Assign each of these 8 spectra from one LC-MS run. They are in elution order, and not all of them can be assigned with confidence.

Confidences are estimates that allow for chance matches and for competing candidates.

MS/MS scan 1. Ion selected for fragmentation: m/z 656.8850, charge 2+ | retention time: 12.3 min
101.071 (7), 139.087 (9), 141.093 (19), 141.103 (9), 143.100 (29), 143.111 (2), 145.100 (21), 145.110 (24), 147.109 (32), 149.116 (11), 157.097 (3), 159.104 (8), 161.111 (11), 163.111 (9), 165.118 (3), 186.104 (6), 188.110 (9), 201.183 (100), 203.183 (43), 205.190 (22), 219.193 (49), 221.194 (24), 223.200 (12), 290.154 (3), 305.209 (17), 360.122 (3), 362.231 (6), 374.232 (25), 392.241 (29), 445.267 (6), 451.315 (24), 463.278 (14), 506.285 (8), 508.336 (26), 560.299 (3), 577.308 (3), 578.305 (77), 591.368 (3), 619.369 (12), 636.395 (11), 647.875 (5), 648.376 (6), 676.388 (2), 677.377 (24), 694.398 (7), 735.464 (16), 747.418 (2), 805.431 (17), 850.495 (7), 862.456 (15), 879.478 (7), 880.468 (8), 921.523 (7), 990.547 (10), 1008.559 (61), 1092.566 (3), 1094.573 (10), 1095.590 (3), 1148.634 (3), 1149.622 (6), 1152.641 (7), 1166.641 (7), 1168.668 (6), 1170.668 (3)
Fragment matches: 101.071 imm. Q | 305.209 whole tag | 392.241 b1 | 445.267 b2-H2O | 451.315 y1 | 463.278 b2 | 508.336 y2 | 560.299 b3-H2O | 578.305 b3 | 619.369 y3-NH3 | 636.395 y3 | 647.875 p-H2O^2 | 648.376 p-NH3^2 | 677.377 b4 | 735.464 y4 | 805.431 b5 | 850.495 y5 | 862.456 b6 | 921.523 y6
Best match: (itraq8)-SADVQGK(itraq8)
Certainty: 99%

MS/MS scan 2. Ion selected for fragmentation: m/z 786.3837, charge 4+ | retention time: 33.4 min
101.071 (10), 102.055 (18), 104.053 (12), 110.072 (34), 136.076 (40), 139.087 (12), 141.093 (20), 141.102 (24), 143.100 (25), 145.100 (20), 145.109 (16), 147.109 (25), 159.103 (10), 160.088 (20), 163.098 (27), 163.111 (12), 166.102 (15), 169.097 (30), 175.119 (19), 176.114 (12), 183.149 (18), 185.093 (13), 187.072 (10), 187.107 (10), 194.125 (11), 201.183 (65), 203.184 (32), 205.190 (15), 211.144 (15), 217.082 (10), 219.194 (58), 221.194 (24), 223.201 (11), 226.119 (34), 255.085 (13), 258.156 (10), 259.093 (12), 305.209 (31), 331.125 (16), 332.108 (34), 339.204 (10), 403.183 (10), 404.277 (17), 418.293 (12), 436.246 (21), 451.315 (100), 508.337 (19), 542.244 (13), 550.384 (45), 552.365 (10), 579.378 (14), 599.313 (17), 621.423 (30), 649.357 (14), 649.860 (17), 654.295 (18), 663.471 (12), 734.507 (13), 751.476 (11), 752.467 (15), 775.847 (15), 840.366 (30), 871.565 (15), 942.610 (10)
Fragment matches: 102.055 imm. E | 104.053 imm. M | 110.072 imm. H | 136.076 imm. Y | 305.209 whole tag | 332.108 int. ESD | 436.246 b1 | 451.315 y1 | 542.244 int. PLESD | 550.384 y2 | 599.313 b2 | 621.423 y3 | 654.295 b8^2 | 752.467 y4 | 775.847 b10^2 | 840.366 b11^2
Best match: (itraq8)-MYPETDHEWGEPLESDPAMAVK(itraq8) with an M+2 precursor
Certainty: 90%

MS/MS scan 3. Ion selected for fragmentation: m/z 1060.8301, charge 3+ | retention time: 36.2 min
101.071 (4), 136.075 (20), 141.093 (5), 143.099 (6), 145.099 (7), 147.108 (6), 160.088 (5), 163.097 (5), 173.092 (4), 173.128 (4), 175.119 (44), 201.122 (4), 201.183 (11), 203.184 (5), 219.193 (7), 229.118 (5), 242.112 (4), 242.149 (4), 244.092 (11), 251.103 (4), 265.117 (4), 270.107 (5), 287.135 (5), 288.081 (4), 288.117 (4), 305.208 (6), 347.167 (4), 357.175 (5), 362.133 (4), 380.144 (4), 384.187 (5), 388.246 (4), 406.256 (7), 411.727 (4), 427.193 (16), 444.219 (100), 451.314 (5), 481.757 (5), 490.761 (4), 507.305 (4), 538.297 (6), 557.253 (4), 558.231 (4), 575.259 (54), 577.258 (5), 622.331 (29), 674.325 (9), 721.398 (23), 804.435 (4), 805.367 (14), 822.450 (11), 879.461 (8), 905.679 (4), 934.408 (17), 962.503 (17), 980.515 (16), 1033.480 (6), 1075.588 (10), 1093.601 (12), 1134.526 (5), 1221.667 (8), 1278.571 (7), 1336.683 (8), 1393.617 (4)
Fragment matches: 101.071 imm. Q | 136.075 imm. Y | 173.092 int. TA | 173.128 int. VT-CO | 175.119 y1 | 201.122 int. VT | 229.118 int. VE | 242.149 int. IQ | 244.092 int. QD | 265.117 int. YT | 270.107 int. PGD | 288.081 int. DDG | 288.117 int. TAD | 347.167 y3 | 357.175 int. IQD | 362.133 int. DYT-H2O | 380.144 int. DYT | 406.256 b1 | 427.193 y4-NH3 | 444.219 y4 | 507.305 b2 | 557.253 y5-H2O | 558.231 y5-NH3 | 575.259 y5 | 622.331 b3 | 674.325 y6 | 721.398 b4 | 804.435 b5-H2O | 805.367 y7 | 822.450 b5 | 879.461 b6 | 934.408 y8 | 962.503 b7-H2O | 980.515 b7 | 1033.480 y9 | 1075.588 b8-H2O | 1093.601 b8 | 1134.526 y10 | 1221.667 b9 | 1278.571 y12 | 1336.683 b10 | 1393.617 y13
Best match: (itraq8)-TTDVTGTIQDYTADDGSTVEMVMPGDR with an M+1 precursor
Certainty: 99%

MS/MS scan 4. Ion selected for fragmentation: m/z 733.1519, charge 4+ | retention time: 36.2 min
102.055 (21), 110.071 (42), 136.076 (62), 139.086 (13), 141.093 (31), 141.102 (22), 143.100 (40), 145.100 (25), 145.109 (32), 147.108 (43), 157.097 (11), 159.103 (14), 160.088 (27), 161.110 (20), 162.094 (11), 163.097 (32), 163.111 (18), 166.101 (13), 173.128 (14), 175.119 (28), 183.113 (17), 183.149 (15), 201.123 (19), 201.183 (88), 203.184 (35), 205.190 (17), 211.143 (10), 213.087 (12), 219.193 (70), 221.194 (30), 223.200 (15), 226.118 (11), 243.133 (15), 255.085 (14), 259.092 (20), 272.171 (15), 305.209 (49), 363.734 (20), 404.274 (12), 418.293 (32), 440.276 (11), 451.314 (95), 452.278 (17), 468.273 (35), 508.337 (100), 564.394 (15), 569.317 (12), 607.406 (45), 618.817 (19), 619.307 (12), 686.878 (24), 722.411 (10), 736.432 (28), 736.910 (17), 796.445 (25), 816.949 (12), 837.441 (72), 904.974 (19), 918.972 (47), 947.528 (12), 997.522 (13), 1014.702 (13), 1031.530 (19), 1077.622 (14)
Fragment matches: 102.055 imm. E | 110.071 imm. H | 136.076 imm. Y | 305.209 whole tag | 440.276 a1 | 451.314 y1 | 468.273 b1 | 508.337 y2 | 569.317 b2 | 607.406 y3 | 686.878 b10^2 | 796.445 b4 | 837.441 b13^2 | 918.972 b14^2 | 1031.530 b17-H2O^2 | 1077.622 b7
Best match: (itraq8)-YTINPAITHGVSDYVGSIEVGK(itraq8) with an M+1 precursor
Certainty: 60%
Other candidates: another sequence or form, 40%

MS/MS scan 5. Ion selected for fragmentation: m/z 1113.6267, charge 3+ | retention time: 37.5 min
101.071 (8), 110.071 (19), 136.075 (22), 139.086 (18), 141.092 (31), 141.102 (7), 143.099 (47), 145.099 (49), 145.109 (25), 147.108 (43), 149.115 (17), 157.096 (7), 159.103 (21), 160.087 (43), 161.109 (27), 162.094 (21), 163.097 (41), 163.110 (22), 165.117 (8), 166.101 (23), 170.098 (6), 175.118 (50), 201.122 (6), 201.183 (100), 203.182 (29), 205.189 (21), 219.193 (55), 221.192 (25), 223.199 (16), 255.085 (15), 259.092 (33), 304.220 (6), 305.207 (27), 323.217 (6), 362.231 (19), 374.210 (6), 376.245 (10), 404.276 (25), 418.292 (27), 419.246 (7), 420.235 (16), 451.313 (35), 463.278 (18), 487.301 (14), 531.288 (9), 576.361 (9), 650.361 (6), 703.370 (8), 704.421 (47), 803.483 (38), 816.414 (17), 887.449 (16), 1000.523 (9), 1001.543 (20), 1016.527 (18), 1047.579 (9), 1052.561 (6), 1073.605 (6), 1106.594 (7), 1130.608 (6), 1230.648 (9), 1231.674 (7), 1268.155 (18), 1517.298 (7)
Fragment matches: 101.071 imm. Q | 175.118 y1 | 362.231 b1 | 374.210 y3 | 463.278 b2 | 487.301 y4 | 576.361 b3 | 703.370 y6 | 704.421 b4 | 803.483 b5 | 1016.527 y9 | 1230.648 y11
Best match: (itraq8)-GTIQVPASADK(itraq8)STLETLALESEIAQR with an M+2 precursor
Certainty: 90%

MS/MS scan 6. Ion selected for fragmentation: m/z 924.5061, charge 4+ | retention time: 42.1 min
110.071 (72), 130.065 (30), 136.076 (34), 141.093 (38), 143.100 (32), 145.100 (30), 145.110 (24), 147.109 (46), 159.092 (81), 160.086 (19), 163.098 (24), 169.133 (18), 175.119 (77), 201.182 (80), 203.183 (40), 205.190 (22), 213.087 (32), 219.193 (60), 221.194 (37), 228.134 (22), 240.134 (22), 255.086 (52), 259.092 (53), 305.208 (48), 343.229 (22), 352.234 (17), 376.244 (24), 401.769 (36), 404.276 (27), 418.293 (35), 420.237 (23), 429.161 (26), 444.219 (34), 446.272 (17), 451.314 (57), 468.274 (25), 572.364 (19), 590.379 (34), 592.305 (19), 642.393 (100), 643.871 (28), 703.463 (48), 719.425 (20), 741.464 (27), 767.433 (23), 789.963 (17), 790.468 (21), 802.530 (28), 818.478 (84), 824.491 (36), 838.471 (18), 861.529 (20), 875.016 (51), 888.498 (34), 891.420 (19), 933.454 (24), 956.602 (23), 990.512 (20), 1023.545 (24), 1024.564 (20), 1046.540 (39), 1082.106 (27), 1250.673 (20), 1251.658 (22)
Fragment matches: 159.092 imm. W | 175.119 y1 | 418.293 b1 | 446.272 y4 | 642.393 y6 | 741.464 y7 | 789.963 b8^2 | 790.468 b8^2 M+1 | 818.478 b9^2 | 824.491 y8-CH4SO | 875.016 b10^2 | 888.498 y8 | 1082.106 b14^2
Best match: (itraq8)-IK(itraq8)QELTEQGLVAEDWGGETIM(ox)VPVSALR with an M+1 precursor
Certainty: 90%

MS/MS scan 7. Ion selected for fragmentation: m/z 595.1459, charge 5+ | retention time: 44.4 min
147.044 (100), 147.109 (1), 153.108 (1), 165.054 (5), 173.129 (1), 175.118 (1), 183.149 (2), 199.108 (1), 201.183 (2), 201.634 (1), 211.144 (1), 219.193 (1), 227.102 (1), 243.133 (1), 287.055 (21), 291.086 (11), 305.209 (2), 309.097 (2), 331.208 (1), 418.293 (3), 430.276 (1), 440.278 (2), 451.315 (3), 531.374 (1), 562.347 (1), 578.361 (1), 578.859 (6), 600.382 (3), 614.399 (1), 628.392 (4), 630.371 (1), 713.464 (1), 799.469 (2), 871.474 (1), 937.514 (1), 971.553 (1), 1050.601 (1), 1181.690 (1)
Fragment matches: 451.315 y1 | 562.347 y2-NH3 | 630.371 b3 | 871.474 b6-H2O
Best match: (itraq8)-PLDTASILEVLRPVQDPELQK(itraq8) with an M+2 precursor
Certainty: 40%
Other candidates: (itraq8)-PLDTASILEVLRPVQ(deam)DPELQK(itraq8) with an M+1 precursor, 10%; (itraq8)-PLDTASILEVLRPVQDPELQ(deam)K(itraq8) with an M+1 precursor, 5%; another sequence or form, 45%

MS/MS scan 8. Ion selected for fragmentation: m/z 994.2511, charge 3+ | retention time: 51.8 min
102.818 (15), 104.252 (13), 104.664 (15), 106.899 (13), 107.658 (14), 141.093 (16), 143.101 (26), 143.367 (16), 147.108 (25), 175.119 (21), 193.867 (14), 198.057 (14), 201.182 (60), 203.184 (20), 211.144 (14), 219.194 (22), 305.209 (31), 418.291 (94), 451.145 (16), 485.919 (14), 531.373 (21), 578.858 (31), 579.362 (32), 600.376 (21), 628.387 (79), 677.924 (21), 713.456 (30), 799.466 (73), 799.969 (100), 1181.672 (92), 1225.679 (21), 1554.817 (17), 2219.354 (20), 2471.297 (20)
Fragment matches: 418.291 b1 | 531.373 b2 | 1225.679 y19^2
Best match: (itraq8)-ILSEPSRQLATTAHNLTRVHK(itraq8)
Certainty: 55%
Other candidates: another sequence or form, 45%

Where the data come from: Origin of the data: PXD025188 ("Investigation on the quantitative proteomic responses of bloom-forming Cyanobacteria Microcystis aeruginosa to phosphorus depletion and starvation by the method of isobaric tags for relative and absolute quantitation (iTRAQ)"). Sample from Microcystis aeruginosa. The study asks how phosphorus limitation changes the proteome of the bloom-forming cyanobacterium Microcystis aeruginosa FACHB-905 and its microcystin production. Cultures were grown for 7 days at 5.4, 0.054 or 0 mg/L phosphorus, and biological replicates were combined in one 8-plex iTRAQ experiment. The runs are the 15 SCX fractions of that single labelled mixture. Cells ground in liquid nitrogen, TCA/acetone precipitation, SDT lysis, FASP trypsin digestion, 8-plex iTRAQ labelling, pooled, SCX fractionation into 15 fractions, C18 nanoLC-MS/MS (60 min) on Q Exactive, positive mode, top-10 HCD. The sample: strain: FACHB-905; material: cells; medium: BG-11 with varied phosphorus; time: 7 days; mixed conditions: phosphorus 5.4 mg/L (2 replicates), 0.054 mg/L (3 replicates), 0 mg/L (3 replicates); fraction: SCX fraction 9. The enzyme used for digestion was trypsin. Instrument used: Q Exactive HF. Fragmentation used: HCD.